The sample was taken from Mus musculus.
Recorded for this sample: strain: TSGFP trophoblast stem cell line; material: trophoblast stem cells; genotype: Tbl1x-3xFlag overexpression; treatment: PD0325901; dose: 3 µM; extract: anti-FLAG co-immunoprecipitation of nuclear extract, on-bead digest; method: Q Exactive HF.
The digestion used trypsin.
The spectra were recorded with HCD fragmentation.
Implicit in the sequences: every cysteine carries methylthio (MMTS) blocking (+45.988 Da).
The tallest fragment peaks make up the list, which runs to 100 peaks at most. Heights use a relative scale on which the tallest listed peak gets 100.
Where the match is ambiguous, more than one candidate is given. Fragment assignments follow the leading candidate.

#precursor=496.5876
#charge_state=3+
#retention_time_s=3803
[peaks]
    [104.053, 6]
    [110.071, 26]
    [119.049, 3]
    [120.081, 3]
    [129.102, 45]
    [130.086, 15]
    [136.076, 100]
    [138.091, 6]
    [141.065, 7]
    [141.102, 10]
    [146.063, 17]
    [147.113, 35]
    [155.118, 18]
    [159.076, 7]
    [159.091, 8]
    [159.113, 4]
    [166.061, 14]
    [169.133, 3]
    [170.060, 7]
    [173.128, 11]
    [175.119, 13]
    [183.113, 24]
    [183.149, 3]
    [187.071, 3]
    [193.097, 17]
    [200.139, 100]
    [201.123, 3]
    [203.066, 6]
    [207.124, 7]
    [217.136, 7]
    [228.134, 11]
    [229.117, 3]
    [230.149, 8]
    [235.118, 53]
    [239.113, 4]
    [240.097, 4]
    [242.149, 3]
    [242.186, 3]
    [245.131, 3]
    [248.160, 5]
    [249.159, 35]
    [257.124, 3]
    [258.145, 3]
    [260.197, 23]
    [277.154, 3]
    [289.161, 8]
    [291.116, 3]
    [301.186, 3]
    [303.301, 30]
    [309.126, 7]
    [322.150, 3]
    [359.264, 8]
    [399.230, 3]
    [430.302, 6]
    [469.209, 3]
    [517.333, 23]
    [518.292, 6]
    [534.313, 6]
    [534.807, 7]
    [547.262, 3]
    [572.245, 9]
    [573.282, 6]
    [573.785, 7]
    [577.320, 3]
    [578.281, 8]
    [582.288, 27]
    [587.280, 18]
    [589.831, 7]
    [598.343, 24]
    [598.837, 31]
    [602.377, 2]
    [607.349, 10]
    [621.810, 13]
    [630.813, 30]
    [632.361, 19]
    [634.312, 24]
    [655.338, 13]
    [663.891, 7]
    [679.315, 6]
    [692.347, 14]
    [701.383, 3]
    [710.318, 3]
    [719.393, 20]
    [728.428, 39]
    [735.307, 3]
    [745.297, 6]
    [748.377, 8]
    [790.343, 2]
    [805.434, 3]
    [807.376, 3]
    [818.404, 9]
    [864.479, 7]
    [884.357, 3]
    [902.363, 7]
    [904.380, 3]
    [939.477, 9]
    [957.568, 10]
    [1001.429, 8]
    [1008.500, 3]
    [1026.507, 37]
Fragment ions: 147.11 is y1 | 260.20 is y2 | 359.26 is y3 | 430.30 is y4 | 517.33 is y5 | 632.36 is y6 | 719.39 is y7 | 939.48 is y9 | 1026.51 is y10 | 582.29 is y11^2 | 630.81 is y12^2 | 228.13 is b2 | 129.10 is y1-H2O | 130.09 is y1-NH3 | 242.19 is y2-H2O | 701.38 is y7-H2O | 1008.50 is y10-H2O | 573.28 is y11-H2O^2 | 621.81 is y12-H2O^2 | 200.14 is a2 | 141.07 is internal SA-H2O | 159.08 is internal SA | 203.07 is internal SD | 207.12 is internal PH-CO | 235.12 is internal PH | 258.15 is internal SAV | 322.15 is internal PHS | 110.07 is imm H | 136.08 is imm Y | 573.79 is y11-H2O^2 iso1
Candidate peptides:
#1 NLPHSGYSDSAVLK (99%)
Modifications: none
Theoretical neutral mass: 1486.7416 Da
Precursor mass error: -0.4 ppm
Matched intensity: 51%
Cleavages seen: 11 of 13
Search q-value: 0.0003
Order taken from the database: N1-L2, G6-Y7